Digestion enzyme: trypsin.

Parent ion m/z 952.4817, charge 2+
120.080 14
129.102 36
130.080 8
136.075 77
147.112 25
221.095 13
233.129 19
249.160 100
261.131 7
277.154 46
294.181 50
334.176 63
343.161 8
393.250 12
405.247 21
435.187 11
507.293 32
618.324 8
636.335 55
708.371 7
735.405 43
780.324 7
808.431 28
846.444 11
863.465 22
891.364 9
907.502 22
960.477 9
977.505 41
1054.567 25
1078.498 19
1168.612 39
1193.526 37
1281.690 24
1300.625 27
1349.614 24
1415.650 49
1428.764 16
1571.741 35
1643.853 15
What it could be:
  PYGGTFLNFVSYAAGALR	strong
Mods: none
Elemental formula: C90H130N22O24
Theoretical neutral mass: 1902.9628 Da
Mass error: -7.3 ppm
Share of listed intensity explained: 31%
Residues the ladder does not order: P1-Y2, G3-T5, S11-R18
Identified fragments:
  136.075 imm(Y)
  334.176 internal FVS
  1168.612 y11
  808.431 y8
  1054.567 y10
  1281.690 y12
  907.502 y9
  233.129 a2
  1428.764 y13
  1643.853 y16
  120.080 imm(F)